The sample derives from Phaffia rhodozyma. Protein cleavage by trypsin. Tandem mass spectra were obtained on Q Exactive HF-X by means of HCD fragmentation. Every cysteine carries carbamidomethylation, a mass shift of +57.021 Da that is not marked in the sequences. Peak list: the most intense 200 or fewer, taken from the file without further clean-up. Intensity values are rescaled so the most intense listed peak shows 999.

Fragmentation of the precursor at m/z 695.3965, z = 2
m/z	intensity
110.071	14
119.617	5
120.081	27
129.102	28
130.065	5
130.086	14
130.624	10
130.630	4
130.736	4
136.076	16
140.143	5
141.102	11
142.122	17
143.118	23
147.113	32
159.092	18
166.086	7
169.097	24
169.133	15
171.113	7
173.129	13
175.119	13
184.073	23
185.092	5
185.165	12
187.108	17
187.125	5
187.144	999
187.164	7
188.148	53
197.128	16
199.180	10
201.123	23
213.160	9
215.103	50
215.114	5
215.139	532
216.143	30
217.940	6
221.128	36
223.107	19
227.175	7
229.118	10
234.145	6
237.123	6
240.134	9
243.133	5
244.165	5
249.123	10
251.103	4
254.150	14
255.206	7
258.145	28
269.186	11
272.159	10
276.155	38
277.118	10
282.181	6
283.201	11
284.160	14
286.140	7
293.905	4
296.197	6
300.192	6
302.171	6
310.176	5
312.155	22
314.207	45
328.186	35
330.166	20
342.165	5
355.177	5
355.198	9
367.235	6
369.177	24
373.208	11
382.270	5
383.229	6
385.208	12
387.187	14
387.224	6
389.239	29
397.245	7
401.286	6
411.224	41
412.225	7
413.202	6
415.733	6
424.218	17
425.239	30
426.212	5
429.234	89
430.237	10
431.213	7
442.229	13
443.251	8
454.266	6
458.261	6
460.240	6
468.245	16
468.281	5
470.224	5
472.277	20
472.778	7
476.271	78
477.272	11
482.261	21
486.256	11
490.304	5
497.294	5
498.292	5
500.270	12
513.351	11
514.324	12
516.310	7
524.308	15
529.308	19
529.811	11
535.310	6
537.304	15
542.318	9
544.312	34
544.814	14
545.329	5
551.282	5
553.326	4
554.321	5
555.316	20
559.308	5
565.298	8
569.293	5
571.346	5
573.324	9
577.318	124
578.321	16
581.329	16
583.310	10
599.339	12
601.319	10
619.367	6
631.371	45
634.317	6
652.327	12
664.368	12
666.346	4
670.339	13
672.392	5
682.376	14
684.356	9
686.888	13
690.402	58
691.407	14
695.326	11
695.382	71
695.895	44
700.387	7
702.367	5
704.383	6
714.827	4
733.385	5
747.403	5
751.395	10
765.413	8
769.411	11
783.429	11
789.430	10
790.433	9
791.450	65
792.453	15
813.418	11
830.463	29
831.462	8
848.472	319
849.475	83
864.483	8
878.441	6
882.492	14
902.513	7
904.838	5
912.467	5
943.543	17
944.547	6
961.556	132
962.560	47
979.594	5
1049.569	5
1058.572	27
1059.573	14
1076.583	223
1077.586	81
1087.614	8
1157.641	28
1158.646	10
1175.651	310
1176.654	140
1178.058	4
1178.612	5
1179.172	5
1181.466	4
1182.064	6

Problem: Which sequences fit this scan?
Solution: TIVDLGTITSIEK
Est. probability: 0.99

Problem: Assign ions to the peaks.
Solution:
129.102  y1-H2O
130.086  y1-NH3
143.118  internal LG-CO
147.113  y1
171.113  internal LG
173.129  internal SI-CO
185.165  internal IV-CO
187.108  internal VD-CO
187.144  a2
188.148  a2 iso1
197.128  b2-H2O
201.123  internal SI
213.160  internal IV
215.103  internal VD
215.139  b2
216.143  b2 iso1
229.118  internal DL
243.133  internal IE
254.150  internal LGT-H2O
258.145  y2-H2O
272.159  internal LGT
276.155  y2
284.160  internal ITS-H2O
286.140  internal DLG
296.197  b3-H2O
302.171  internal ITS
312.155  internal SIE-H2O
314.207  b3
328.186  internal IVD
330.166  internal SIE
373.208  internal GTIT
385.208  internal VDLG
387.187  internal DLGT
387.224  y7-H2O²⁺
389.239  y3
411.224  b4-H2O
412.225  b4-H2O iso1
415.733  y8-H2O²⁺
429.234  b4
430.237  b4 iso1
431.213  internal TSIE
458.261  y4-H2O
472.277  y9-H2O²⁺
472.778  y9-H2O²⁺ iso1
476.271  y4
477.272  y4 iso1
514.324  a5
524.308  b5-H2O
542.318  b5
559.308  y5-H2O
571.346  a6
577.318  y5
578.321  y5 iso1
581.329  b6-H2O
599.339  b6
672.392  y6-H2O
682.376  b7-H2O
686.888  precursor-NH3²⁺
690.402  y6
691.407  y6 iso1
700.387  b7
791.450  y7
792.453  y7 iso1
830.463  y8-H2O
831.462  y8-H2O iso1
848.472  y8
849.475  y8 iso1
943.543  y9-H2O
944.547  y9-H2O iso1
961.556  y9
962.560  y9 iso1
1058.572  y10-H2O
1059.573  y10-H2O iso1
1076.583  y10
1077.586  y10 iso1
1157.641  y11-H2O
1158.646  y11-H2O iso1
1175.651  y11
1176.654  y11 iso1